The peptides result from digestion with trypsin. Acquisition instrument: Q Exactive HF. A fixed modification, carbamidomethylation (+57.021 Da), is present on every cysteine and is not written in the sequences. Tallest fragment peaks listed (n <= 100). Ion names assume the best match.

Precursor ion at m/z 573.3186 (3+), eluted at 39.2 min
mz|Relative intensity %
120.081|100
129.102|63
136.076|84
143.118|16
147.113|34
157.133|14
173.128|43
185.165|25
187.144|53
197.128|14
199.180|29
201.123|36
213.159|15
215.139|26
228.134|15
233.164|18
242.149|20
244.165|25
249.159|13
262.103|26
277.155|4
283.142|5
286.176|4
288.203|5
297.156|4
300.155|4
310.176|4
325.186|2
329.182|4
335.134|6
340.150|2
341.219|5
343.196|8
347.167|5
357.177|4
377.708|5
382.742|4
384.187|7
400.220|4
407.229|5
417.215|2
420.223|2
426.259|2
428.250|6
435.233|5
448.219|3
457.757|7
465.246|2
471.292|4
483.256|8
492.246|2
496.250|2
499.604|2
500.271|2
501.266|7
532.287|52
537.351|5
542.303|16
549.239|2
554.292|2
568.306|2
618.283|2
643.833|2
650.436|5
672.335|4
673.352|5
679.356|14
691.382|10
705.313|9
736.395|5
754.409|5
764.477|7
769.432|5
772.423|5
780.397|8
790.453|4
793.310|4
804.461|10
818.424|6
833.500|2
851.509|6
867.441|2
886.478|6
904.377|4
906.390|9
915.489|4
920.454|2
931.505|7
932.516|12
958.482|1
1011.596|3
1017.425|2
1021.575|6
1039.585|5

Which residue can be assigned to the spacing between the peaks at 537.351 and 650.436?
Gap: 113.085 | Match: leucine or isoleucine (L/I) | Residue mass: 113.084

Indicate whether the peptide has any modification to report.
No, there is none to report.

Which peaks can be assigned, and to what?
120.081: imm. F | 136.076: imm. Y | 157.133: a2 | 228.134: int(LGG) | 382.742: b8++ | 426.259: b9++ | 435.233: y3 | 532.287: y4 | 537.351: b5 | 650.436: b6 | 679.356: y5 | 764.477: b8 | 772.423: b15++ | 780.397: y6 | 833.500: b9-H2O | 851.509: b9 | 867.441: y7 | 1011.596: a11 | 1021.575: b11-H2O | 1039.585: b11

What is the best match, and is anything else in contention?
- LARPVLGGSSTFPYPR | very strong, 99%